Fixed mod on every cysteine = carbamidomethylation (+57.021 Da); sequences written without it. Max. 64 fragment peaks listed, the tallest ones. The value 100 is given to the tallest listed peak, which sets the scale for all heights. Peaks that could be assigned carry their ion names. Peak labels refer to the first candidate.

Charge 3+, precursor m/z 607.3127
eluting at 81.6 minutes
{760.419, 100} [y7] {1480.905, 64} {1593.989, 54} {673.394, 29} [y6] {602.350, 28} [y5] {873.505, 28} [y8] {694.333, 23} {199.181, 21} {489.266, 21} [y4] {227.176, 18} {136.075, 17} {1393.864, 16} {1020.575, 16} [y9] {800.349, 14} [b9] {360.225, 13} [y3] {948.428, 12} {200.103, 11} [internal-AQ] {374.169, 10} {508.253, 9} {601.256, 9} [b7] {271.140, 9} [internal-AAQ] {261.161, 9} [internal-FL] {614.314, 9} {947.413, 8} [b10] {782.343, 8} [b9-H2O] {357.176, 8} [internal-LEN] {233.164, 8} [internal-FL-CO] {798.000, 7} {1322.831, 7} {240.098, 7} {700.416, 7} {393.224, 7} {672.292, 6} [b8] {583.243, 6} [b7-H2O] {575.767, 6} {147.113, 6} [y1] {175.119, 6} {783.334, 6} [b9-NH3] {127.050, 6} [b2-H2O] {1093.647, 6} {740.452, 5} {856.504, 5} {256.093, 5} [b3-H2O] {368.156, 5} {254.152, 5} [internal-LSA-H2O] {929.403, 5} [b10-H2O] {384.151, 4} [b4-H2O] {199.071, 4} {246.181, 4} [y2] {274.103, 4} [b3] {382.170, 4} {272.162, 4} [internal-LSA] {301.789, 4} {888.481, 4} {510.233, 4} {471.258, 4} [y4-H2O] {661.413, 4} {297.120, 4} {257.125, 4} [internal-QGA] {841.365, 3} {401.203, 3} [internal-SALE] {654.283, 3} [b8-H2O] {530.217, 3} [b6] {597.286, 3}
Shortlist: {"GSEQGAAAQFLSALENVK": 0.99}
Modified residues: none
Molecular formula: C78H126N22O28
Share of listed intensity explained: 53%
Bond coverage: 13 of 17
Organism: Sordaria macrospora
Precursor neutral mass: 1818.916 Da

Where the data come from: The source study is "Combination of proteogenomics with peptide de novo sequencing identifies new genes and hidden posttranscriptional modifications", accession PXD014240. Species of origin: Sordaria macrospora. Peptides were generated by digestion with trypsin.